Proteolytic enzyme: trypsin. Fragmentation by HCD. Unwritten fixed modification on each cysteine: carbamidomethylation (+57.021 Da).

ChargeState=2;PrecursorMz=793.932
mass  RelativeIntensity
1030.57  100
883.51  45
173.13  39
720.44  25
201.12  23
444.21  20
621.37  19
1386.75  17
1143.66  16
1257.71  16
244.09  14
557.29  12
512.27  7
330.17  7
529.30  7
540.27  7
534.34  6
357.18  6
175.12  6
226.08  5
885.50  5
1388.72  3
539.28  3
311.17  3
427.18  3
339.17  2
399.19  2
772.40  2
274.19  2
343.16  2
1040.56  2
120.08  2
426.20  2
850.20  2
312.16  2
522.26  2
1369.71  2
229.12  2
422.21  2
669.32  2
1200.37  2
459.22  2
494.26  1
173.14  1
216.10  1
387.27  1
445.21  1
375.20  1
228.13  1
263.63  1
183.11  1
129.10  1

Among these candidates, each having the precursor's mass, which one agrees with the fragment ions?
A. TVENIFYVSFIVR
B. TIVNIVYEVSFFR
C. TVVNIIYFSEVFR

TVENIFYVSFIVR, option A. Matched b and y ions stand at 15 for A, 1 for B and 3 for C.

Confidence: confident
Fragment assignments: [(175.12, "y1 +R"), (274.19, "y2 +V"), (387.27, "y3 +I"), (534.34, "y4 +F"), (621.37, "y5 +S"), (720.44, "y6 +V"), (883.51, "y7 +Y"), (1030.57, "y8 +F"), (1143.66, "y9 +I"), (1257.71, "y10 +N"), (1386.75, "y11 +E"), (201.12, "b2 +TV"), (330.17, "b3 +E"), (444.21, "b4 +N"), (557.29, "b5 +I"), (1369.71, "y11-17"), (183.11, "b2-18"), (312.16, "b3-18"), (426.20, "b4-18"), (427.18, "b4-17"), (539.28, "b5-18"), (540.27, "b5-17"), (173.13, "a2"), (529.30, "a5"), (216.10, "int(EN-28)"), (226.08, "int(EN-18)"), (228.13, "int(NI)"), (229.12, "int(VE)"), (244.09, "int(EN)"), (339.17, "int(ENI-18)"), (343.16, "int(VEN)"), (357.18, "int(ENI)"), (375.20, "int(NIF)"), (120.08, "immonium F")]